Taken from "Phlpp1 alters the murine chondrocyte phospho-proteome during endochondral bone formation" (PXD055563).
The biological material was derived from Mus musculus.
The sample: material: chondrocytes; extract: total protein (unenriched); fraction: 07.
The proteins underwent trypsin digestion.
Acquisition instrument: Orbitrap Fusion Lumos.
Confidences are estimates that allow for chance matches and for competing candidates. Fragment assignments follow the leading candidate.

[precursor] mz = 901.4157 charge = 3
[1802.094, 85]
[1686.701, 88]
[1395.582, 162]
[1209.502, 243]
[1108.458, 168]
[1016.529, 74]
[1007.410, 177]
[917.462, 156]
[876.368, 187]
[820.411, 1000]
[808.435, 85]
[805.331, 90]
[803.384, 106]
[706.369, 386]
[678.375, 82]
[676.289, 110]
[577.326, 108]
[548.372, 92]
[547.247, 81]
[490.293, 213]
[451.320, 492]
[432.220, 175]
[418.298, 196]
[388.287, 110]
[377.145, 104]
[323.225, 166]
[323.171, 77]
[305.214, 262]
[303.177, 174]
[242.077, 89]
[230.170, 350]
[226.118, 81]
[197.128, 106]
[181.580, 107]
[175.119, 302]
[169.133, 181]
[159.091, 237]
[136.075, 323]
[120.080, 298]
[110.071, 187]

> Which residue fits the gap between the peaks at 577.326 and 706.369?
Between the peaks lies a gap of 129.043, matching glutamate (E), for which the residue mass is 129.043.

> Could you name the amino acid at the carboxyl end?
R = arginine.

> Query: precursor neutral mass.
It is 2701.225 Da, since (m/z − 1.00728) × 3 gives that value.

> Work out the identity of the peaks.
175.119 is y1 +R; 303.177 is y2 +Q; 432.220 is y3 +E; 547.247 is y4 +D; 676.289 is y5 +E; 805.331 is y6 +E; 876.368 is y7 +A; 1007.410 is y8 +M; 1108.458 is y9 +T; 1209.502 is y10 +T; 1395.582 is y11 +W; 1686.701 is y14 +GSF; 490.293 is b2 +[TMTpro]-GQ; 577.326 is b3 +S; 706.369 is b4 +E; 820.411 is b5 +N; 917.462 is b6 +P; 1016.529 is b7 +V; 803.384 is b5-NH3; 678.375 is a4; 169.133 is PV-CO internal; 197.128 is PV internal; 120.080 is Imm-F; 159.091 is Imm-W; 305.214 is cleaved tag

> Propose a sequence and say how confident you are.
[TMTpro]-GQSENPVGSFWTTMAEEDEQR - 99%

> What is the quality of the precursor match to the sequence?
The calculated m/z is 901.4156, so the error is +0.1 ppm.